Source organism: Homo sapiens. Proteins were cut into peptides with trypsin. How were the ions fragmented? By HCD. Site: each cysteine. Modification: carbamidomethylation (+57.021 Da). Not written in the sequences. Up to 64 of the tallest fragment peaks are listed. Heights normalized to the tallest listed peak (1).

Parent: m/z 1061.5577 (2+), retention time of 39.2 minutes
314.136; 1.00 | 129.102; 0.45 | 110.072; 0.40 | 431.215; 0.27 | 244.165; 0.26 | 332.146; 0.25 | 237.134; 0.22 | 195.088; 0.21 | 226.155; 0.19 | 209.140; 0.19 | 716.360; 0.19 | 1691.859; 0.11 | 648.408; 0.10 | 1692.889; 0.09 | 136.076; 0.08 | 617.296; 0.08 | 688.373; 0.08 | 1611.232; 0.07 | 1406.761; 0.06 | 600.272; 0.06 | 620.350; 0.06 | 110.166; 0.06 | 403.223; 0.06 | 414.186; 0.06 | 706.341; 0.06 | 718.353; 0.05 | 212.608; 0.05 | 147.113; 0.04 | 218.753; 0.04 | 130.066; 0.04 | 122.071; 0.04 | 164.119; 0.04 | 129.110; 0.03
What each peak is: 147.113 [y1+ +K], 244.165 [y2+ +P], 648.408 [y5+ +YLK], 1406.761 [y12+], 195.088 [b2+ +GH], 332.146 [b3+ +H], 431.215 [b4+ +V], 617.296 [b5+ +W], 716.360 [b6+ +V], 129.102 [y1-H2O+], 226.155 [y2-H2O+], 314.136 [b3-H2O+], 209.140 [internal HV-CO], 237.134 [internal HV], 110.072 [immonium H], 136.076 [immonium Y]
Sequences that fit:
1. GHHVWVTKDELGDYLKPK	fairly high
Mods: none
Monoisotopic mass: 2121.1007 Da
Protein match: Large ribosomal subunit protein mL46 (MRPL46, Q9H2W6)
Organism: Homo sapiens
Precursor neutral mass: 2121.101 Da
Residues the ladder does not order: G1-H2, T7-D13, Y14-K16